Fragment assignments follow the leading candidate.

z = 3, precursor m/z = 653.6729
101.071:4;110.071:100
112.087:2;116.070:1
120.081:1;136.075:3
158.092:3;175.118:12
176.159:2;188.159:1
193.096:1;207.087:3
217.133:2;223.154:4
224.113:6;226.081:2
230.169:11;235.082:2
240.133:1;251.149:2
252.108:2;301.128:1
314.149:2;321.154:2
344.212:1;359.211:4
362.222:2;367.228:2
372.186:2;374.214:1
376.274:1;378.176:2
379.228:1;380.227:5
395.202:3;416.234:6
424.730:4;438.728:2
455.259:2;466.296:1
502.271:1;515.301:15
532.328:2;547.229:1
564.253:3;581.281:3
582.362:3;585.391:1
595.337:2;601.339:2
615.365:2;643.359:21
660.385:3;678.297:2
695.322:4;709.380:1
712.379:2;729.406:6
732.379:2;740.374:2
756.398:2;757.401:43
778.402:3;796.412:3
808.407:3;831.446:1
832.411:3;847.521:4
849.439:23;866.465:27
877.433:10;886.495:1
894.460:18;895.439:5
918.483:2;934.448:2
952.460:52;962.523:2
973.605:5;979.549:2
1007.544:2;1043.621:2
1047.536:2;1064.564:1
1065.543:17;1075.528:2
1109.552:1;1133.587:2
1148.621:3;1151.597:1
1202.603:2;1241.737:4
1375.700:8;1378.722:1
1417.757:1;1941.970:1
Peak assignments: {"175.118": "y1 +R", "395.202": "y3 +GY", "581.281": "y4 +W", "695.322": "y5 +N", "808.407": "y6 +L", "895.439": "y7 +S", "952.460": "y8 +G", "1065.543": "y9 +I", "1202.603": "y10 +H", "359.211": "b1 +[+229.1629]-E", "416.234": "b2 +G", "515.301": "b3 +V", "643.359": "b4 +Q", "757.401": "b5 +N", "894.460": "b6 +H", "1007.544": "b7 +I", "1064.564": "b8 +G", "1151.597": "b9 +S", "1378.722": "b11 +LN", "158.092": "y1-17", "321.154": "y2-17", "378.176": "y3-17", "564.253": "y4-17", "678.297": "y5-17", "934.448": "y8-18", "740.374": "b5-17", "877.433": "b6-17", "438.728": "b6-18^2", "1047.536": "b8-17", "1133.587": "b9-18", "615.365": "a4", "729.406": "a5", "866.465": "a6", "979.549": "a7", "223.154": "internal HI-28", "224.113": "internal NH-28", "251.149": "internal HI", "252.108": "internal NH", "301.128": "internal NW", "372.186": "internal GSLN", "101.071": "imm Q", "110.071": "imm H", "112.087": "imm R-17", "136.075": "imm Y", "230.169": "tag ion"}
Interpretation: [+229.1629]-EGVQNHIGSLNWGYR (high)
PTMs: a TMT 6/10/11-plex tag on the N-terminus | Chemical formula: C84[13C]4H132N25[15N]O25 | Theoretical neutral mass: 1957.9961 Da | Error: +0.4 ppm | Share of listed intensity explained: 76% | Protein: thioredoxin-disulfide reductase (NADPH) (NEMVEDRAFT_v1g188544, A7SDH7) | Protein's organism: Nematostella vectensis | Observed mass: 1957.997 Da | Order not fixed by the main ion series: G13-Y14

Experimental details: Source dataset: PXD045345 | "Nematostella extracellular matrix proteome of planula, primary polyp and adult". Sample species: Nematostella vectensis. Recorded for this sample: material: decellularized mesoglea (extracellular matrix). Digestion protease: trypsin. The data come from Q Exactive.